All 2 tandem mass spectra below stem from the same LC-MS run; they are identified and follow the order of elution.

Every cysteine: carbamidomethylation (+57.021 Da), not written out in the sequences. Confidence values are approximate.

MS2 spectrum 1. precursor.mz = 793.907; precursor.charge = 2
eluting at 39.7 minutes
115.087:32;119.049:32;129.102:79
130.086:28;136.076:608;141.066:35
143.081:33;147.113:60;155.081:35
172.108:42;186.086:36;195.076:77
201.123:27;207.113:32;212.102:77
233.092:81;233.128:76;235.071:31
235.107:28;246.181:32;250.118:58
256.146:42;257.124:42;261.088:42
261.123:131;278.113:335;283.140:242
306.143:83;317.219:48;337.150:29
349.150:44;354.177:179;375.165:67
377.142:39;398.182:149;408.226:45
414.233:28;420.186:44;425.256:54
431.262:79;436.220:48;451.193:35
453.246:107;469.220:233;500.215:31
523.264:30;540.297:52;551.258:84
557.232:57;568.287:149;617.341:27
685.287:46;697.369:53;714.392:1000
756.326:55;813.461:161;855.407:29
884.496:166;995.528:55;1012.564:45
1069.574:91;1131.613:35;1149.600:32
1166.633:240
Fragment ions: a2 = 115.087, y1-H2O = 129.102, y1-NH3 = 130.086, Imm-Y = 136.076, b2 = 143.081, y1 = 147.113, PG internal = 155.081, GQ internal = 186.086, AY-CO internal = 207.113, NP internal = 212.102, AY internal = 235.107, y2 = 246.181, YN-CO internal = 250.118, GQA internal = 257.124, YN internal = 278.113, PGQ internal = 283.140, b3 = 306.143, y3 = 317.219, AYN internal = 349.150, PGQA internal = 354.177, YNP internal = 375.165, PWN internal = 398.182, y4-NH3 = 414.233, b4 = 420.186, y4 = 431.262, PGQAV internal = 453.246, PWNA internal = 469.220, b5-NH3 = 500.215, b6-NH3 = 557.232, PWNAV internal = 568.287, y5 = 617.341, b7-NH3 = 685.287, y6-NH3 = 697.369, y6 = 714.392, b8-NH3 = 756.326, y7 = 813.461, b9-NH3 = 855.407, y8 = 884.496, y9-NH3 = 995.528, y9 = 1012.564, y10 = 1069.574, y11-NH3 = 1149.600, y11 = 1166.633
Peptide candidates: {"AAYNPGQAVPWNAVK isolated at M+1": "90%"}
Intensity explained: 83%; Protein match: Cell cycle and apoptosis regulator protein 2 (CCAR2, Q8N163); Neutral mass: 1585.799 Da (M+1 peak)

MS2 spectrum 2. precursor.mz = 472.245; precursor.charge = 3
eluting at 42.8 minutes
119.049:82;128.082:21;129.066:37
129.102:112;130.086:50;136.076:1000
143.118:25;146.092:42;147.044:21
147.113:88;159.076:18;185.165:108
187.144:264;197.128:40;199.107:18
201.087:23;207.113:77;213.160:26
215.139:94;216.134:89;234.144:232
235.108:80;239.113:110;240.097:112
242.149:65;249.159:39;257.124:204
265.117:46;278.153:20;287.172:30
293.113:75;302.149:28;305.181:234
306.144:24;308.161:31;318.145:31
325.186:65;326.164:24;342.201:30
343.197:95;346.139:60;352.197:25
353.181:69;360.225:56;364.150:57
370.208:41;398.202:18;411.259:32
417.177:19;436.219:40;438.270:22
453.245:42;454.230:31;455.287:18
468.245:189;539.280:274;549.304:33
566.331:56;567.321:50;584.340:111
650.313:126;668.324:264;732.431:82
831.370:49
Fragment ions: y1-H2O = 129.102, y1-NH3 = 130.086, Imm-Y = 136.076, y1 = 147.113, AS internal = 159.076, a2 = 187.144, b2-H2O = 197.128, EA internal = 201.087, AY-CO internal = 207.113, b2 = 215.139, y2-H2O = 216.134, y2 = 234.144, AY internal = 235.108, LQ internal = 242.149, QQ internal = 257.124, YE-CO internal = 265.117, y3-H2O = 287.172, YE internal = 293.113, y3 = 305.181, AYA internal = 306.144, b3-H2O = 325.186, b3 = 343.197, YEA-H2O internal = 346.139, YEA internal = 364.150, LQQ internal = 370.208, b4-H2O = 453.245, b4-NH3 = 454.230, y4 = 468.245, y5 = 539.280, b5-H2O = 566.331, b5 = 584.340, y6-H2O = 650.313, y6 = 668.324
Peptide candidates: {"TLQQLYEAYASK": "99%"}
Intensity explained: 76%; Protein match: Deoxyribonuclease-2-beta (DNASE2B, Q8WZ79); Neutral mass: 1413.713 Da

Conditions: This one is from Homo sapiens. Cleavage enzyme: trypsin. Precursors were fragmented using HCD.